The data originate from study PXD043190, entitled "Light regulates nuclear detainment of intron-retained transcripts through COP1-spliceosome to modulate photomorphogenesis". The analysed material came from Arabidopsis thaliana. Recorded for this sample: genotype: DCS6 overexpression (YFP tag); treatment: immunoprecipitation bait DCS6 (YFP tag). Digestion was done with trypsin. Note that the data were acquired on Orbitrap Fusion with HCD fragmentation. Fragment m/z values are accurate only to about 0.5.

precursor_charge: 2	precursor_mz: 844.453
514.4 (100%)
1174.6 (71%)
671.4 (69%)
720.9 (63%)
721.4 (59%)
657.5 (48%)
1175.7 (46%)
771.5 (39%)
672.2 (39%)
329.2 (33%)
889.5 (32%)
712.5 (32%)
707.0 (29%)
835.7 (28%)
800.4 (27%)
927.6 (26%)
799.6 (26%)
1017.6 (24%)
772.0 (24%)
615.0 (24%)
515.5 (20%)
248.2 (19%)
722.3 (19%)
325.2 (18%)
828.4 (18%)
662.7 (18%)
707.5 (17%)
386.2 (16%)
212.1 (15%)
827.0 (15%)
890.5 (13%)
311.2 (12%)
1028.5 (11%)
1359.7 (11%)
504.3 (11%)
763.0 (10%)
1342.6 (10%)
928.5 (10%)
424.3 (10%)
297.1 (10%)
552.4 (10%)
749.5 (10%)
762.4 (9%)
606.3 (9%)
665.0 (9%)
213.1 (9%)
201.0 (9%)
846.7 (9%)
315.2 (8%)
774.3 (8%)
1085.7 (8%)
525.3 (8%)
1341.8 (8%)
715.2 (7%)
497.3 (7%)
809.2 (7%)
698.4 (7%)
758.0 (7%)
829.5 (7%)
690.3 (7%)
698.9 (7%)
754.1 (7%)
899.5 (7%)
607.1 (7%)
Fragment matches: {"248.2": "y3", "311.2": "b3-H2O", "329.2": "b3", "386.2": "b4", "497.3": "b5-NH3", "514.4": "b5", "515.5": "b5 13C", "615.0": "b11++", "671.4": "y7", "672.2": "y7 13C", "720.9": "b13++", "771.5": "b14++ or y15-H2O++", "774.3": "b7", "799.6": "y8", "835.7": "prec-H2O++", "889.5": "b8", "890.5": "b8 13C", "1017.6": "b9", "1174.6": "y11", "1175.7": "y11 13C", "1359.7": "y13"}
Peptide matches:
1. KAEGKPYDKPNIVTGA [0.99]
Molecular formula: C75H122N20O24; Explained intensity: 53%; Bond coverage: 8 of 15; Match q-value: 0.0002; Order not shown by the fragments: K1-E3, P6-Y7, P10-N11, I12-V13, T14-A16